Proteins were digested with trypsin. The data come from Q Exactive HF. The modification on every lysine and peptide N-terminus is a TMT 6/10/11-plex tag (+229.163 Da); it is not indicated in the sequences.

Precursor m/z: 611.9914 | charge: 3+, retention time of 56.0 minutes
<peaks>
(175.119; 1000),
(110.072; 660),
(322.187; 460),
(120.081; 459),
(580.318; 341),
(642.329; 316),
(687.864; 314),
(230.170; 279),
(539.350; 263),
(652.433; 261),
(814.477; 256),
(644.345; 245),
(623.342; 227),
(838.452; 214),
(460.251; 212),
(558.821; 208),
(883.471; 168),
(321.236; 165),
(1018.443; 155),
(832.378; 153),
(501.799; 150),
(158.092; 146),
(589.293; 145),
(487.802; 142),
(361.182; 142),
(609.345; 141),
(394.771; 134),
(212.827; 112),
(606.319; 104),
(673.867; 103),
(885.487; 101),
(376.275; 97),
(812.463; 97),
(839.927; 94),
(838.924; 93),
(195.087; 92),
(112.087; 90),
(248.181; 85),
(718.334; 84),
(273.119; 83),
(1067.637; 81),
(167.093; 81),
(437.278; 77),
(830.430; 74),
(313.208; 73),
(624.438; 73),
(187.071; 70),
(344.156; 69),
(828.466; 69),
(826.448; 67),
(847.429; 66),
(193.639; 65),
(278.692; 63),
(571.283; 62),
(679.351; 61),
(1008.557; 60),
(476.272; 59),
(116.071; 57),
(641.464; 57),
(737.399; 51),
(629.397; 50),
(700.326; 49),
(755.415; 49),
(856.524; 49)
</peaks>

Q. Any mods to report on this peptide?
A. Modifications to report: none.

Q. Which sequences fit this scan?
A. RIGIFGENEEVADR
Conf.: high
Other candidates: none

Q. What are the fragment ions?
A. 175.119 y1, 120.081 F immonium, 687.864 b10++, 230.170 tag ion, 539.350 b3-NH3, 652.433 b4-NH3, 623.342 b9++, 460.251 y4, 558.821 b8++, 1018.443 y9, 832.378 y7, 501.799 b7++, 158.092 y1-NH3, 589.293 y5, 361.182 y3, 606.319 p-NH3+++, 112.087 R-NH3 immonium, 718.334 y6, 273.119 y2-NH3, 437.278 b6++, 830.430 b13++, 187.071 GE internal, 344.156 y3-NH3, 193.639 b1++, 278.692 b3++, 571.283 y5-H2O, 679.351 b10-NH3++, 737.399 b11++, 700.326 y6-H2O, 856.524 b6-NH3
Likely also present: VEADIAGHGQEVLIR [z=3] - 629.397 y5, 644.345 b4, 814.477 y7, 828.466 b6, 885.487 b7, 1008.557 y9